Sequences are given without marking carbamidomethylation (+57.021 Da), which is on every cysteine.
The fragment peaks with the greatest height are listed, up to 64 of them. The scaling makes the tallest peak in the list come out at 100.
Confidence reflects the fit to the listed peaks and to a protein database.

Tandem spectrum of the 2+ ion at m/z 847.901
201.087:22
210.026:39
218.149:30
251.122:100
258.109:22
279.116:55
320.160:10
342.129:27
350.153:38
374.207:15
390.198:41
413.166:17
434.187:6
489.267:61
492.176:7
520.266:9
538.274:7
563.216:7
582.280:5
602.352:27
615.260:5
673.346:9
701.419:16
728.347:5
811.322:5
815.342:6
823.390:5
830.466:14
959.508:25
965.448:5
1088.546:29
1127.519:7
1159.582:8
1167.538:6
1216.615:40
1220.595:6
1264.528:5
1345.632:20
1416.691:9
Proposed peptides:
  MFAEGAEEEVIVGDAK | high, 99%
PTMs: none | Molecular formula: C73H115N17O27S | Calculated monoisotopic mass: 1693.7869 Da | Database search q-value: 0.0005 | Species: Salmo salar | Measured neutral mass: 1693.787 Da | Residues the ladder does not order: M1-F2, G13-D14, A15-K16
Peak identities: {"251.122": "a2", "489.267": "y5", "279.116": "b2", "390.198": "y4", "1216.615": "y12", "350.153": "b3", "218.149": "y2", "1088.546": "y10", "602.352": "y6", "959.508": "y9", "258.109": "int(AEG)", "201.087": "int(AE)", "701.419": "y7", "830.466": "y8", "1416.691": "y14", "1159.582": "y11"}

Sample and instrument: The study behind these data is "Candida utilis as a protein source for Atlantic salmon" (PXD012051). This one is from Salmo salar. Sample details: material: blood plasma. Proteolytic enzyme: trypsin. Acquisition was done on Q Exactive.